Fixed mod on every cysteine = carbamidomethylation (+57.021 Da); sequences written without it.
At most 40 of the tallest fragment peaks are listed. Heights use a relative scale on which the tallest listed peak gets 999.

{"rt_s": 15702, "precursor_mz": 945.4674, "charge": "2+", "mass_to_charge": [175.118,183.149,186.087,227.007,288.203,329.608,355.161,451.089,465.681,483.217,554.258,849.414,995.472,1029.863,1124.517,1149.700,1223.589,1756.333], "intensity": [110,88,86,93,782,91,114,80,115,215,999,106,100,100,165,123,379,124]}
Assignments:
554.26: b6
288.20: y2
1223.59: y10
483.22: b5
1124.52: y9
355.16: b4
175.12: y1
849.41: b16-H2O++
995.47: y8
186.09: internal GQ
Putative peptide: [Gln->pyro-Glu]-QSVGQAIVEFDSKDDLR (prob. 0.99)
Mods: cyclisation to pyroglutamate on the N-terminus
Molecular formula: C81H128N22O30
Precursor mass error: +1.9 ppm
Cleavages seen: 8 of 16
From protein: RRM domain-containing protein (TRIADDRAFT_63986, B3S0L3)
Location: 150-166
Observed mass: 1888.920 Da
Order not shown by the fragments: Q1-G4, F10-D15

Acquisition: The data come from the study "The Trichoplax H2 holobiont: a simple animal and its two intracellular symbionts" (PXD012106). The sample analysed here came from Trichoplax sp. H2. The sample: material: whole animals. Enzyme used for proteolysis: trypsin. Instrument: Q Exactive, HCD.